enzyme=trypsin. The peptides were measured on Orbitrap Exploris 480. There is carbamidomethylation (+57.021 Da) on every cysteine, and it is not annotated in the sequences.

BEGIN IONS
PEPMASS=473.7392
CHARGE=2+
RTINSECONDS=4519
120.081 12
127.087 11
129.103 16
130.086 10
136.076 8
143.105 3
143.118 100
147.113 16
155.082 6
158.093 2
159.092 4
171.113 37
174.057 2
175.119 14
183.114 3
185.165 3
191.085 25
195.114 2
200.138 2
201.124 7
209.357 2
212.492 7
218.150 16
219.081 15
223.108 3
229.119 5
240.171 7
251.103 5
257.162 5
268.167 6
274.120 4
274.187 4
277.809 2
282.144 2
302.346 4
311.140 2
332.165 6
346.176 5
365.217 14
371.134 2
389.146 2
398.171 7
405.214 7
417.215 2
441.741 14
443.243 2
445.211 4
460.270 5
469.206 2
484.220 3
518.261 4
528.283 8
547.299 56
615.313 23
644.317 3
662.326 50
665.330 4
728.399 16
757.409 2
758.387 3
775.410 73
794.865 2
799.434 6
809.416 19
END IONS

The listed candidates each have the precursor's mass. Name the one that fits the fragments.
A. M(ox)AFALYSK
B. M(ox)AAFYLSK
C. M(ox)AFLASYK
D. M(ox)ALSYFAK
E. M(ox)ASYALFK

Option D. Matched b and y ions stand at 4 for A, 4 for B, 4 for C, 9 for D and 4 for E.

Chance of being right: 0.99
Peaks accounted for: [(147.113, "y1"), (218.150, "y2"), (365.217, "y3"), (528.283, "y4"), (615.313, "y5"), (728.399, "y6"), (799.434, "y7"), (219.081, "b2"), (332.165, "b3"), (129.103, "y1-H2O"), (130.086, "y1-NH3"), (200.138, "y2-H2O"), (201.124, "y2-NH3"), (155.082, "b2-CH4SO"), (268.167, "b3-CH4SO"), (518.261, "b5-CH4SO"), (665.330, "b6-CH4SO"), (191.085, "a2"), (441.741, "prec-CH4SO^2"), (398.171, "internal SYF"), (469.206, "internal SYFA"), (120.081, "Imm-F"), (136.076, "Imm-Y")]